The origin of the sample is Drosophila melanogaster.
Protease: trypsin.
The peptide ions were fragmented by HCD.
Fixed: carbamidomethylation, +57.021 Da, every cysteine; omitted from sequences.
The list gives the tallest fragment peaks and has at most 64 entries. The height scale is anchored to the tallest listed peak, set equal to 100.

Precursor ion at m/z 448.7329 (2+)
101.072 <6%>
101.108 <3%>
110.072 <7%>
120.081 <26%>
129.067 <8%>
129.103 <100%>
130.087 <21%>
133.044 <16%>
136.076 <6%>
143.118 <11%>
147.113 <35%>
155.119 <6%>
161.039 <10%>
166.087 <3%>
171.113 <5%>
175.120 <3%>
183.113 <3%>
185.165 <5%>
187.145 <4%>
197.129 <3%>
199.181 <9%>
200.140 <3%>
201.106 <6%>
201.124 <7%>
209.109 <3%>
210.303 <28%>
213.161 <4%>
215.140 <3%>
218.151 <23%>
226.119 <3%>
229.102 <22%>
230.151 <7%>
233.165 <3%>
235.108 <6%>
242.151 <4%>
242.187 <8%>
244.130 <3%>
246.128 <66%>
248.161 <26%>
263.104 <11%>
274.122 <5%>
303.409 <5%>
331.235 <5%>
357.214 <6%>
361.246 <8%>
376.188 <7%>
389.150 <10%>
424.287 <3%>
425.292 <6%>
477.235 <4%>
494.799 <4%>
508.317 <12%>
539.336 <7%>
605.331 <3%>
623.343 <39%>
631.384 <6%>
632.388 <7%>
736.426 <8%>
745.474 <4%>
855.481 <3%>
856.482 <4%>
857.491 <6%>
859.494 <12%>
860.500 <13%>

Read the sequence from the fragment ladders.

Neutral precursor mass: 895.451 Da, from m/z 448.7329 at charge 2+.

The y series is read from the C-terminus and starts from water plus a proton (19.018):
y1 147.113: +128.095 = K
y2 248.161: +101.048 = T
y3 361.246: +113.085 = L/I
y4 508.317: +147.071 = F
y5 623.343: +115.026 = D
y6 736.426: +113.083 = L/I
From the end of the y ladder to the whole peptide (MH+): 160.03 = C(+57.02)

b ladder from the N-terminus, baseline proton = 1.007:
b2 274.122: +273.115 = tentatively C(+57.02) + L/I, or S + W, order unknown
b3 389.150: +115.028 = D

Calculated mass 895.447 Da; matched peptide CIDFLTK. These steps cannot tell L from I.

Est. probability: 99%
Labelled peaks:
- 101.11: K immonium
- 120.08: F immonium
- 129.10: y1-H2O
- 130.09: y1-NH3
- 133.04: a1
- 147.11: y1
- 230.15: y2-H2O
- 246.13: a2
- 248.16: y2
- 274.12: b2
- 361.25: y3
- 376.19: internal IDF
- 389.15: b3
- 477.24: internal DFLT
- 508.32: y4
- 605.33: y5-H2O
- 623.34: y5
- 736.43: y6